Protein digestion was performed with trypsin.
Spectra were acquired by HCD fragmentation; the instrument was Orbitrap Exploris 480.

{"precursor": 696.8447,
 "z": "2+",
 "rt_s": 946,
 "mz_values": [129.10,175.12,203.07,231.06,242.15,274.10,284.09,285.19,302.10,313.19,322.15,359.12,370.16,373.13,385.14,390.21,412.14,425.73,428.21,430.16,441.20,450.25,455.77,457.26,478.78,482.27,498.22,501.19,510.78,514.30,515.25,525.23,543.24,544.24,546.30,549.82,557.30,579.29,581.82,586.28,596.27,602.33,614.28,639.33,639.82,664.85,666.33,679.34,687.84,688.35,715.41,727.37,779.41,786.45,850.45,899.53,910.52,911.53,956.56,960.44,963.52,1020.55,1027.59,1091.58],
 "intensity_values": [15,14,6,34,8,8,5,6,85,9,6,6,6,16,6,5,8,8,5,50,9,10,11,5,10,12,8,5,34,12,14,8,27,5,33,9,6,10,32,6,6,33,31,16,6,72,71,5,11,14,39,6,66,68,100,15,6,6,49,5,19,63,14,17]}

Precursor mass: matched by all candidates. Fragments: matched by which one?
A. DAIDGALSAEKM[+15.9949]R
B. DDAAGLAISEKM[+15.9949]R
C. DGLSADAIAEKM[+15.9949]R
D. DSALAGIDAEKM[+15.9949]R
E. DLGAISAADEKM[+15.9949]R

DDAAGLAISEKM[+15.9949]R, option B. Match counts for b and y ions: 8 for A, 24 for B, 5 for C, 8 for D and 6 for E.

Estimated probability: 0.99
Explained peaks: {"175.12": "y1", "322.15": "y2", "450.25": "y3", "579.29": "y4", "666.33": "y5", "779.41": "y6", "390.21": "y6(2+)", "850.45": "y7", "425.73": "y7(2+)", "963.52": "y8", "482.27": "y8(2+)", "1020.55": "y9", "510.78": "y9(2+)", "1091.58": "y10", "546.30": "y10(2+)", "581.82": "y11(2+)", "639.33": "y12(2+)", "231.06": "b2", "302.10": "b3", "373.13": "b4", "430.16": "b5", "543.24": "b6", "614.28": "b7", "727.37": "b8", "602.33": "y5-64", "715.41": "y6-64", "786.45": "y7-64", "899.53": "y8-64", "956.56": "y9-64", "478.78": "y9-64(2+)", "1027.59": "y10-64", "514.30": "y10-64(2+)", "549.82": "y11-64(2+)", "284.09": "b3-18", "412.14": "b5-18", "525.23": "b6-18", "596.27": "b7-18", "203.07": "a2", "274.10": "a3", "515.25": "a6", "586.28": "a7", "664.85": "p-64(2+)", "687.84": "p-18(2+)", "242.15": "internal-AGL", "313.19": "internal-AAGL"}